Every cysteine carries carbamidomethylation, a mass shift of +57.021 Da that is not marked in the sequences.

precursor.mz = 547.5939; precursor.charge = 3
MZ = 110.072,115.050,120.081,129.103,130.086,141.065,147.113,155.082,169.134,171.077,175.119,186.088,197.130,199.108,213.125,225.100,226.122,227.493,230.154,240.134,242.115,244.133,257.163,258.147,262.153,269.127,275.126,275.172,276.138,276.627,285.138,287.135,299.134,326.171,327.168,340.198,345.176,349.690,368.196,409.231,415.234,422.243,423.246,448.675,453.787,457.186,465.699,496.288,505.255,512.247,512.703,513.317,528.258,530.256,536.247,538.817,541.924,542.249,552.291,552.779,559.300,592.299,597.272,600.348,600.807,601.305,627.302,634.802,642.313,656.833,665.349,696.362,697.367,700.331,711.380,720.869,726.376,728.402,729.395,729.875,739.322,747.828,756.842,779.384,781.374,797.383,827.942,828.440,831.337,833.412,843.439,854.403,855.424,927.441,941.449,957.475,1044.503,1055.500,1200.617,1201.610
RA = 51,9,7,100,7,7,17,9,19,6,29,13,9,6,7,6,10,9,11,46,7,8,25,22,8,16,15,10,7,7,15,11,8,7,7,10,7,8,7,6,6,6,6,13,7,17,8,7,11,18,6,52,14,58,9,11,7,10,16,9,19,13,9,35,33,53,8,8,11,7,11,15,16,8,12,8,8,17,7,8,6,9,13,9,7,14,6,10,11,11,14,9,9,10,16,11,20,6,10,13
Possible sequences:
* KEDSHSNDQSPQIR | confident
PTMs: none
Formula: C65H105N23O27
Calculated monoisotopic mass: 1639.7550 Da
Error: +2.9 ppm
Intensity explained: 32%
From protein: Echinoderm microtubule-associated protein-like 4 (EML4, A0AAA9S0H3)
Location: 146-159
Residues whose order the peaks leave open: S4-H5, P11-I13
Labelled peaks: {"175.119": "y_1", "513.317": "y_4", "257.163": "y_4^2+", "600.348": "y_5", "728.402": "y_6", "843.439": "y_7", "957.475": "y_8", "1044.503": "y_9", "634.802": "y_11^2+", "756.842": "y_13^2+", "258.147": "b_2", "597.272": "b_5", "299.134": "b_5^2+", "457.186": "b_8^2+", "496.288": "y_4-NH3", "711.380": "y_6-NH3", "747.828": "y_13-H2O^2+", "240.134": "b_2-H2O", "448.675": "b_8-NH3^2+", "512.703": "b_9-NH3^2+", "230.154": "a_2", "345.176": "a_3", "541.924": "p-NH3^3+", "110.072": "immonium H"}
Further peaks fit a co-eluting peptide: GGATKDPVEKPGNVHHHFQK, charge 4, m/z 546.53; its peaks: b_2 115.050, y_1 147.113, b_3 186.088, y_2 275.172, b_4 287.135, b_5 415.234, y_3 422.243, b_6 530.256, y_4 559.300, y_5 696.362, b_8 726.376, b_9 855.424

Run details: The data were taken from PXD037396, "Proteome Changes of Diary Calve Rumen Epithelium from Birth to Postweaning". The sample is from Bos taurus. The sample: strain: Holstein; material: rumen epithelium. Protease used: trypsin. MS/MS on Q Exactive HF, fragmentation by HCD.